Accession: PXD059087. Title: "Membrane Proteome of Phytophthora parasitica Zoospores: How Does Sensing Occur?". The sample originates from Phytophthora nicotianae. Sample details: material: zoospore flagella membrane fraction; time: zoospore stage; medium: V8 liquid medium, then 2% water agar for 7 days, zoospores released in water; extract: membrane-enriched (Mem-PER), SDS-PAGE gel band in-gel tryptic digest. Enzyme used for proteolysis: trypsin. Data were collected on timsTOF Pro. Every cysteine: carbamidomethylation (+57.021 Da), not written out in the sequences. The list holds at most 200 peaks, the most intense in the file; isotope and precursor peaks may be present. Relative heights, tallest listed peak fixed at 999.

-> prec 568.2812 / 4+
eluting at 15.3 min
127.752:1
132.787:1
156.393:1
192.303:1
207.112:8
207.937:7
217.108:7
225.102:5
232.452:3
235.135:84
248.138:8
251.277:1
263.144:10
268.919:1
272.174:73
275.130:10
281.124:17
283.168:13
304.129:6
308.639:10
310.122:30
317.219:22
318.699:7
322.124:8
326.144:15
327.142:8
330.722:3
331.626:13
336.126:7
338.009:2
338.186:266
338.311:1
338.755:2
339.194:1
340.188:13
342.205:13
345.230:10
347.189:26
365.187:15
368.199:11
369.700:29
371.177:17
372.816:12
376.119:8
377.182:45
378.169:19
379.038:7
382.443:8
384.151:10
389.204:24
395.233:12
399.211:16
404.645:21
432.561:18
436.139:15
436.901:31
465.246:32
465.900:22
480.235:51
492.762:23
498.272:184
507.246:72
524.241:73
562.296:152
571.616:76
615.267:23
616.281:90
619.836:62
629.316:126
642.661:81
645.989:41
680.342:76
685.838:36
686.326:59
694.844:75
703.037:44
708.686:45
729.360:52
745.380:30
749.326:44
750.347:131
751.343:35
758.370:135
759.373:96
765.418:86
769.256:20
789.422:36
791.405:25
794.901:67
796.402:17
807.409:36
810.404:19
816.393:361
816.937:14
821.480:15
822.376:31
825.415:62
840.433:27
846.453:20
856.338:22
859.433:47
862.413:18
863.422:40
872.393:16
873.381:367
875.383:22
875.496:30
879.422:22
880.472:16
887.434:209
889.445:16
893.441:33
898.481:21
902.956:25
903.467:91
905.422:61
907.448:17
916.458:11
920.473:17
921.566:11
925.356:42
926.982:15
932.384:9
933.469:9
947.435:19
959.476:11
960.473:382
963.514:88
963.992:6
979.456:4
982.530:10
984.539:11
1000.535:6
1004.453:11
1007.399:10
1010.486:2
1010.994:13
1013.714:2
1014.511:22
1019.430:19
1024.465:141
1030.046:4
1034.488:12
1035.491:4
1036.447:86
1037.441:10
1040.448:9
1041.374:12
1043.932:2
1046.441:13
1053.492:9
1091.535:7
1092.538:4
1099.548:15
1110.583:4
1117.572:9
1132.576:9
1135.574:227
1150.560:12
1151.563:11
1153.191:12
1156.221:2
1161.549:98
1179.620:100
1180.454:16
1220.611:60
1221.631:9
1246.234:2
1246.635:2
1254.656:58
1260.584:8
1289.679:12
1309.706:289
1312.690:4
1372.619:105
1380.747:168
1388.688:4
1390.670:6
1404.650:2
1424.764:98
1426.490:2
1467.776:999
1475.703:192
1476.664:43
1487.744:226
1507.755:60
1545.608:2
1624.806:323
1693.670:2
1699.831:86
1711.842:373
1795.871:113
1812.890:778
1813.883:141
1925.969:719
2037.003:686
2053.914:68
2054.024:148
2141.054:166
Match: ESQLTSHVQVHHASIYDYR [0.99]
Error: +3.6 ppm; Bonds covered: 16 of 18
What each peak is:
- y4++, 308.639
- y2, 338.186
- y5++, 365.187
- y4, 616.281
- y16+++, 642.661
- y11-H2O++, 685.838
- y11-NH3++, 686.326
- y11++, 694.844
- y5, 729.360
- y6, 816.393
- y7, 887.434
- b9, 1010.486
- y9, 1161.549
- b11, 1246.635
- y11, 1388.688
- y12, 1487.744
- y13, 1624.806
- y14, 1711.842
- y15-NH3, 1795.871
- y15, 1812.890
- y15 iso1, 1813.883
- y16, 1925.969
- y17-NH3, 2037.003
- y17, 2054.024
- y18, 2141.054